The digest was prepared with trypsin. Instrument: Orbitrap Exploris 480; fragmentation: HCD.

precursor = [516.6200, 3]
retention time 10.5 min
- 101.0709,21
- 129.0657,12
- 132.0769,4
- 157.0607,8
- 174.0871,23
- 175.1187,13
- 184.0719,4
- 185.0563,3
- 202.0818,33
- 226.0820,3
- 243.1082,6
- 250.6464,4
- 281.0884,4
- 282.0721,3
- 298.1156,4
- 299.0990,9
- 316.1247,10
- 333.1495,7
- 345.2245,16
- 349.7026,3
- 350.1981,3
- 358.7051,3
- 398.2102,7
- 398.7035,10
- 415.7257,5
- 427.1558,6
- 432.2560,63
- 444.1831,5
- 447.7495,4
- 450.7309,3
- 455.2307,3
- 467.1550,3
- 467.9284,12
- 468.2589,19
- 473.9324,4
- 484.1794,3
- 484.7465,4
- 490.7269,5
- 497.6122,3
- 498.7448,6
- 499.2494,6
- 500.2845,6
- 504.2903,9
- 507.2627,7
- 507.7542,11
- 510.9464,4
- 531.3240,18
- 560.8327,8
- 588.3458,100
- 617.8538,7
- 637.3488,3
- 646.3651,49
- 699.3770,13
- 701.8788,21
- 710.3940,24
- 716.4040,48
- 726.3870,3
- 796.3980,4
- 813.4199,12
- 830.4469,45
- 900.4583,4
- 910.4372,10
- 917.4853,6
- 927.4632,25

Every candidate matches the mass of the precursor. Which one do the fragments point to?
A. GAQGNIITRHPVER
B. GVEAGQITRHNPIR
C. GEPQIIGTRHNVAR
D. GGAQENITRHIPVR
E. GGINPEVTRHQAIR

GAQGNIITRHPVER, option A. Matches (b and y ions) = 10 for A, 1 for B, 2 for C, 3 for D and 1 for E.

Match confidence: 99%
Peaks accounted for: a2 101.0709, b2 129.0657, y1 175.1187, y4^2 250.6464, y7^2 447.7495, y12^3 473.9324, y13^3 497.6122, y4 500.2845, y8^2 504.2903, precursor-17^3 510.9464, y9^2 560.8327, y10^2 617.8538, y11^2 646.3651, y12-17^2 701.8788, y12^2 710.3940